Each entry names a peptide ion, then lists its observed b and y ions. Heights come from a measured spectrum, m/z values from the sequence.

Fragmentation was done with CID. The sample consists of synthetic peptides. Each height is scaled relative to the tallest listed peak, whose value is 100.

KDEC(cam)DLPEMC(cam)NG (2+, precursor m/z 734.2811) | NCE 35
1) m=244.129 i=0.6 "b2"
2) m=350.113 i=6.1 "y3"
3) m=373.172 i=0.9 "b3"
4) m=381.160 i=1.0 "b6++"
5) m=481.153 i=6.3 "y4"
6) m=494.208 i=0.3 "b8++"
7) m=533.202 i=2.0 "b4"
8) m=559.728 i=2.2 "b9++"
9) m=610.196 i=1.7 "y5"
10) m=639.744 i=3.4 "b10++"
11) m=648.229 i=7.4 "b5"
12) m=696.765 i=18.6 "b11++"
13) m=707.249 i=95.8 "y6"
14) m=761.313 i=100.0 "b6"
15) m=820.333 i=6.5 "y7"
16) m=858.366 i=2.3 "b7"
17) m=935.360 i=1.3 "y8"
18) m=987.409 i=11.9 "b8"
19) m=1095.390 i=1.5 "y9"
20) m=1118.449 i=13.8 "b9"
21) m=1224.433 i=0.9 "y10"
22) m=1278.480 i=5.7 "b10"
23) m=1339.460 i=0.2 "y11"

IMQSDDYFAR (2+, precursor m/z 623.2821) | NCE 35
1) m=175.119 i=0.6 "y1"
2) m=245.132 i=18.8 "b2"
3) m=246.156 i=9.6 "y2"
4) m=373.190 i=18.4 "b3"
5) m=393.224 i=15.1 "y3"
6) m=437.190 i=0.7 "y7++"
7) m=460.222 i=7.3 "b4"
8) m=501.220 i=83.4 "y8++"
9) m=556.288 i=9.6 "y4"
10) m=566.740 i=39.0 "y9++"
11) m=575.249 i=7.4 "b5"
12) m=671.315 i=12.2 "y5"
13) m=690.276 i=7.1 "b6"
14) m=786.342 i=16.5 "y6"
15) m=853.340 i=4.6 "b7"
16) m=873.374 i=78.0 "y7"
17) m=1000.408 i=5.9 "b8"
18) m=1001.432 i=100.0 "y8"
19) m=1071.445 i=4.5 "b9"
20) m=1132.473 i=4.6 "y9"

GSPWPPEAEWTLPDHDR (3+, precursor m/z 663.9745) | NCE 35
1) m=242.114 i=0.4 "b3"
2) m=290.146 i=0.3 "y2"
3) m=320.146 i=0.9 "y5++"
4) m=427.205 i=0.7 "y3"
5) m=427.212 i=0.7 "y7++"
6) m=428.193 i=9.7 "b4"
7) m=520.251 i=0.8 "y8++"
8) m=525.246 i=1.2 "b5"
9) m=542.232 i=0.6 "y4"
10) m=584.773 i=0.4 "y9++"
11) m=620.291 i=1.3 "y10++"
12) m=622.298 i=0.2 "b6"
13) m=639.284 i=4.4 "y5"
14) m=684.813 i=0.6 "y11++"
15) m=733.339 i=2.6 "y12++"
16) m=751.341 i=0.7 "b7"
17) m=752.369 i=0.8 "y6"
18) m=781.865 i=100.0 "y13++"
19) m=822.378 i=0.3 "b8"
20) m=850.889 i=0.7 "b15++"
21) m=853.416 i=0.7 "y7"
22) m=874.905 i=13.9 "y14++"
23) m=908.402 i=2.5 "b16++"
24) m=923.431 i=8.7 "y15++"
25) m=951.421 i=1.0 "b9"
26) m=966.947 i=0.4 "y16++"
27) m=1039.496 i=0.1 "y8"
28) m=1137.500 i=0.2 "b10"
29) m=1239.575 i=0.1 "y10"
30) m=1351.632 i=0.1 "b12"
31) m=1562.723 i=0.1 "y13"

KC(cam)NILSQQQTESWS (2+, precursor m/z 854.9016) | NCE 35
1) m=289.133 i=1.1 "b2"
2) m=292.129 i=12.6 "y2"
3) m=379.161 i=9.2 "y3"
4) m=403.176 i=1.5 "b3"
5) m=508.204 i=3.6 "y4"
6) m=516.260 i=17.4 "b4"
7) m=601.303 i=3.8 "b10++"
8) m=609.251 i=8.7 "y5"
9) m=629.344 i=91.7 "b5"
10) m=665.825 i=3.3 "b11++"
11) m=709.341 i=24.7 "b12++"
12) m=716.376 i=21.8 "b6"
13) m=737.310 i=8.0 "y6"
14) m=802.380 i=100.0 "b13++"
15) m=844.435 i=27.7 "b7"
16) m=865.369 i=5.3 "y7"
17) m=972.493 i=18.9 "b8"
18) m=993.427 i=13.0 "y8"
19) m=1080.459 i=61.8 "y9"
20) m=1100.552 i=25.8 "b9"
21) m=1193.543 i=24.8 "y10"
22) m=1201.599 i=25.9 "b10"
23) m=1306.627 i=2.6 "y11"
24) m=1330.642 i=54.7 "b11"
25) m=1417.674 i=21.6 "b12"

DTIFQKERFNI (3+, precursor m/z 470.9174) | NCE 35
1) m=132.102 i=0.1 "y1"
2) m=217.082 i=17.5 "b2"
3) m=246.145 i=0.8 "y2"
4) m=275.161 i=0.1 "y4++"
5) m=330.166 i=4.0 "b3"
6) m=339.682 i=0.4 "y5++"
7) m=393.213 i=5.8 "y3"
8) m=403.730 i=5.2 "y6++"
9) m=431.719 i=1.6 "b7++"
10) m=467.759 i=0.1 "y7++"
11) m=477.234 i=0.9 "b4"
12) m=509.769 i=2.5 "b8++"
13) m=541.293 i=69.6 "y8++"
14) m=549.314 i=2.6 "y4"
15) m=583.304 i=4.4 "b9++"
16) m=597.835 i=100.0 "y9++"
17) m=605.293 i=1.2 "b5"
18) m=640.325 i=84.8 "b10++"
19) m=648.359 i=2.1 "y10++"
20) m=678.357 i=2.4 "y5"
21) m=733.388 i=0.1 "b6"
22) m=806.452 i=0.5 "y6"
23) m=862.430 i=0.1 "b7"
24) m=934.510 i=0.1 "y7"
25) m=1081.579 i=0.1 "y8"

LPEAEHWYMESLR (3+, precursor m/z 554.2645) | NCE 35
1) m=175.119 i=2.5 "y1"
2) m=188.121 i=0.4 "y3++"
3) m=211.144 i=4.0 "b2"
4) m=288.203 i=6.1 "y2"
5) m=318.163 i=0.8 "y5++"
6) m=339.166 i=2.4 "b6++"
7) m=340.187 i=4.3 "b3"
8) m=375.235 i=10.5 "y3"
9) m=399.694 i=2.0 "y6++"
10) m=411.224 i=1.3 "b4"
11) m=432.206 i=9.4 "b7++"
12) m=492.734 i=10.1 "y7++"
13) m=504.278 i=12.1 "y4"
14) m=513.738 i=7.7 "b8++"
15) m=540.266 i=5.1 "b5"
16) m=561.263 i=2.9 "y8++"
17) m=579.258 i=2.2 "b9++"
18) m=625.785 i=2.7 "y9++"
19) m=635.318 i=23.5 "y5"
20) m=643.779 i=1.3 "b10++"
21) m=661.303 i=17.6 "y10++"
22) m=677.325 i=13.5 "b6"
23) m=687.295 i=1.7 "b11++"
24) m=725.825 i=56.6 "y11++"
25) m=743.837 i=2.2 "b12++"
26) m=774.351 i=100.0 "y12++"
27) m=798.381 i=16.8 "y6"
28) m=863.405 i=2.4 "b7"
29) m=984.461 i=3.9 "y7"
30) m=1026.468 i=1.1 "b8"
31) m=1121.520 i=0.6 "y8"
32) m=1157.508 i=0.1 "b9"
33) m=1250.562 i=0.1 "y9"
34) m=1321.599 i=0.2 "y10"
35) m=1373.583 i=0.1 "b11"
36) m=1450.642 i=0.1 "y11"

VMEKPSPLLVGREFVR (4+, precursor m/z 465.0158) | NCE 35
1) m=137.597 i=0.1 "y2++"
2) m=175.119 i=1.1 "y1"
3) m=211.132 i=0.7 "y3++"
4) m=231.116 i=16.0 "b2"
5) m=255.145 i=0.2 "y6+++"
6) m=274.187 i=0.3 "y2"
7) m=288.168 i=1.9 "y7+++"
8) m=293.157 i=0.7 "b5++"
9) m=325.863 i=7.0 "y8+++"
10) m=336.673 i=1.8 "b6++"
11) m=353.703 i=0.2 "y5++"
12) m=360.159 i=2.2 "b3"
13) m=363.557 i=0.6 "y9+++"
14) m=382.214 i=29.0 "y6++"
15) m=385.199 i=20.9 "b7++"
16) m=421.256 i=0.7 "y3"
17) m=424.919 i=0.6 "y11+++"
18) m=436.588 i=1.5 "b12+++"
19) m=441.741 i=8.4 "b8++"
20) m=457.270 i=0.5 "y12+++"
21) m=479.603 i=0.4 "b13+++"
22) m=498.283 i=7.9 "b9++"
23) m=528.625 i=0.9 "b14+++"
24) m=544.832 i=19.9 "y9++"
25) m=547.818 i=2.2 "b10++"
26) m=561.648 i=0.6 "b15+++"
27) m=576.328 i=1.6 "b11++"
28) m=585.307 i=1.1 "b5"
29) m=593.359 i=12.6 "y10++"
30) m=636.875 i=1.9 "y11++"
31) m=654.379 i=1.3 "b12++"
32) m=672.339 i=7.4 "b6"
33) m=685.401 i=100.0 "y12++"
34) m=706.399 i=0.5 "y5"
35) m=718.900 i=0.5 "b13++"
36) m=749.449 i=2.4 "y13++"
37) m=763.421 i=0.1 "y6"
38) m=769.391 i=0.2 "b7"
39) m=792.434 i=0.7 "b14++"
40) m=813.970 i=0.4 "y14++"
41) m=841.969 i=0.1 "b15++"
42) m=862.489 i=0.1 "y7"
43) m=879.490 i=0.1 "y15++"
44) m=882.475 i=7.4 "b8"
45) m=995.559 i=1.7 "b9"

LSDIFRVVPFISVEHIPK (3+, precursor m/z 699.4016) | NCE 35
1) m=201.123 i=1.8 "b2"
2) m=244.166 i=18.6 "y2"
3) m=312.179 i=4.5 "y5++"
4) m=316.150 i=7.4 "b3"
5) m=357.250 i=17.5 "y3"
6) m=361.713 i=5.7 "y6++"
7) m=405.229 i=19.1 "y7++"
8) m=416.240 i=12.3 "b7++"
9) m=429.234 i=8.4 "b4"
10) m=461.771 i=12.2 "y8++"
11) m=465.774 i=21.7 "b8++"
12) m=494.309 i=12.3 "y4"
13) m=514.300 i=20.3 "b9++"
14) m=535.306 i=6.1 "y9++"
15) m=576.303 i=12.9 "b5"
16) m=583.832 i=100.0 "y10++"
17) m=587.835 i=19.9 "b10++"
18) m=623.351 i=35.2 "y5"
19) m=633.366 i=31.2 "y11++"
20) m=644.377 i=26.2 "b11++"
21) m=687.893 i=46.2 "b12++"
22) m=722.420 i=30.5 "y6"
23) m=732.404 i=11.4 "b6"
24) m=760.951 i=3.7 "y13++"
25) m=809.452 i=81.0 "y7"
26) m=831.472 i=25.9 "b7"
27) m=834.485 i=29.9 "y14++"
28) m=870.478 i=42.7 "b15++"
29) m=891.027 i=10.0 "y15++"
30) m=922.536 i=27.4 "y8"
31) m=927.020 i=58.8 "b16++"
32) m=930.541 i=68.9 "b8"
33) m=948.541 i=40.5 "y16++"
34) m=975.546 i=13.5 "b17++"
35) m=992.057 i=30.7 "y17++"
36) m=1027.594 i=6.0 "b9"
37) m=1069.604 i=13.3 "y9"
38) m=1166.657 i=49.1 "y10"
39) m=1174.662 i=29.7 "b10"
40) m=1265.725 i=0.8 "y11"
41) m=1287.746 i=5.8 "b11"
42) m=1473.846 i=0.9 "b13"
43) m=1602.889 i=2.4 "b14"

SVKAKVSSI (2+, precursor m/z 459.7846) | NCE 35
1) m=132.102 i=0.7 "y1"
2) m=187.108 i=8.4 "b2"
3) m=219.134 i=6.6 "y2"
4) m=267.168 i=0.1 "y5++"
5) m=306.166 i=2.5 "y3"
6) m=307.205 i=0.5 "b6++"
7) m=315.203 i=2.2 "b3"
8) m=350.721 i=1.4 "b7++"
9) m=366.734 i=100.0 "y7++"
10) m=386.240 i=7.0 "b4"
11) m=394.237 i=5.6 "b8++"
12) m=405.234 i=1.8 "y4"
13) m=416.269 i=6.7 "y8++"
14) m=514.335 i=5.2 "b5"
15) m=533.329 i=9.6 "y5"
16) m=604.366 i=45.9 "y6"
17) m=613.403 i=6.4 "b6"
18) m=700.435 i=5.9 "b7"
19) m=732.461 i=43.4 "y7"
20) m=787.467 i=3.0 "b8"
21) m=831.530 i=0.1 "y8"

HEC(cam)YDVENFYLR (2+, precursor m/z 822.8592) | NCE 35
1) m=267.109 i=17.1 "b2"
2) m=288.203 i=2.3 "y2"
3) m=421.214 i=0.2 "y6++"
4) m=427.139 i=3.4 "b3"
5) m=451.266 i=7.6 "y3"
6) m=467.174 i=0.1 "b7++"
7) m=524.195 i=0.3 "b8++"
8) m=528.261 i=0.3 "y8++"
9) m=590.203 i=5.9 "b4"
10) m=597.730 i=1.0 "b9++"
11) m=598.335 i=8.1 "y4"
12) m=609.793 i=0.5 "y9++"
13) m=679.261 i=0.4 "b10++"
14) m=689.808 i=0.5 "y10++"
15) m=705.230 i=28.0 "b5"
16) m=712.378 i=23.9 "y5"
17) m=754.330 i=1.6 "y11++"
18) m=804.298 i=23.2 "b6"
19) m=841.420 i=30.5 "y6"
20) m=933.341 i=10.9 "b7"
21) m=940.489 i=46.6 "y7"
22) m=1047.384 i=4.5 "b8"
23) m=1055.516 i=31.9 "y8"
24) m=1194.452 i=6.9 "b9"
25) m=1218.579 i=43.4 "y9"
26) m=1357.515 i=4.8 "b10"
27) m=1378.610 i=100.0 "y10"
28) m=1470.599 i=5.3 "b11"
29) m=1507.652 i=26.4 "y11"